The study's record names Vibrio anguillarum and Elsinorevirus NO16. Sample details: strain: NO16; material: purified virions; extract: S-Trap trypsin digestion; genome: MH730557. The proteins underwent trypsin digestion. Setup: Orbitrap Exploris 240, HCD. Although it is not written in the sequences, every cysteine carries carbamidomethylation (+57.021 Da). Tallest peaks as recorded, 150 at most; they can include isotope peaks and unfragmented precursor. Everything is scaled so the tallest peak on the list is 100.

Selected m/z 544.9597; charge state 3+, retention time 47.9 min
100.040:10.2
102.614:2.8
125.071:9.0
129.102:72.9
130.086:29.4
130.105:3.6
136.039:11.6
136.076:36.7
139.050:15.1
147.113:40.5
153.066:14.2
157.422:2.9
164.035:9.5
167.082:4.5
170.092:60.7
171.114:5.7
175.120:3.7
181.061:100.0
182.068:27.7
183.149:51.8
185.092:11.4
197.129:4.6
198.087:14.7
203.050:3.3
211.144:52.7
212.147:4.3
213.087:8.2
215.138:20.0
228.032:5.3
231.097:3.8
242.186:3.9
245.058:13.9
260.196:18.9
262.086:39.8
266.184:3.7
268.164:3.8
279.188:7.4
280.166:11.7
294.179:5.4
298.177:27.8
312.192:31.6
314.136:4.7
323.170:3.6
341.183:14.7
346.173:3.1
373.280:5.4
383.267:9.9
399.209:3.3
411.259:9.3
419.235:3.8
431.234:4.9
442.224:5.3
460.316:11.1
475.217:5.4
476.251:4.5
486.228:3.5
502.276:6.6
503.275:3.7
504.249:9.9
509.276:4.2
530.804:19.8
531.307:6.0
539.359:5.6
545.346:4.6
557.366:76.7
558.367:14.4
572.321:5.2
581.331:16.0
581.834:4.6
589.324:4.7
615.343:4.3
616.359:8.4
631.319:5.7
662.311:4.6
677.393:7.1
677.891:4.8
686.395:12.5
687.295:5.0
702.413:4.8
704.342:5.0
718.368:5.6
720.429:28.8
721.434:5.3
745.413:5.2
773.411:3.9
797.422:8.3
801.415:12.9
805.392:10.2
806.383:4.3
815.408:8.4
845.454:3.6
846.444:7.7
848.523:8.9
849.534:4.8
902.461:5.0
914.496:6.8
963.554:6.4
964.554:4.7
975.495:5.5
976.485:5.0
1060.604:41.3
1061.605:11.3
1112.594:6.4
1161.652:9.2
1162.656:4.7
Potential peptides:
- NM[Oxidation]PLTPDKYPSLIK (prob. 99%)
Mods: oxidation on M2
Error: -1.2 ppm
Matched intensity: 52%
Source protein: Structural protein (EAY07_15815, A0AAW4AQF6)
Location: 90-103
Organism: Vibrio anguillarum
Residues whose order the peaks leave open: N1-M2, P3-L4
Ion assignments:
| m/z | ion |
|---|---|
| 129.10 | y1-H2O+ |
| 130.09 | y1-NH3+ |
| 130.11 | y1-H2O+ M+1 |
| 136.08 | immonium Y |
| 147.11 | y1+ |
| 198.09 | b2-CH4SO+ |
| 242.19 | y2-H2O+ |
| 245.06 | b2-NH3+ |
| 260.20 | y2+ |
| 262.09 | b2+ |
| 279.19 | y5++ |
| 280.17 | int. PSL-H2O |
| 294.18 | int. PLT-H2O |
| 298.18 | int. PSL |
| 312.19 | int. PLT |
| 314.14 | int. TPD |
| 341.18 | int. PDK |
| 373.28 | y3+ |
| 411.26 | int. PSLI |
| 460.32 | y4+ |
| 476.25 | int. KYPS |
| 530.80 | y9++ |
| 531.31 | y9++ M+1 |
| 539.36 | y5-H2O+ |
| 557.37 | y5+ |
| 558.37 | y5+ M+1 |
| 572.32 | y10-H2O++ |
| 581.33 | y10++ |
| 581.83 | y10++ M+1 |
| 677.39 | y12-H2O++ |
| 677.89 | y12-H2O++ M+1 |
| 686.40 | y12++ |
| 702.41 | y6-H2O+ |
| 720.43 | y6+ |
| 721.43 | y6+ M+1 |
| 848.52 | y7+ |
| 849.53 | y7+ M+1 |
| 963.55 | y8+ |
| 964.55 | y8+ M+1 |
| 1060.60 | y9+ |
| 1061.61 | y9+ M+1 |
| 1161.65 | y10+ |
| 1162.66 | y10+ M+1 |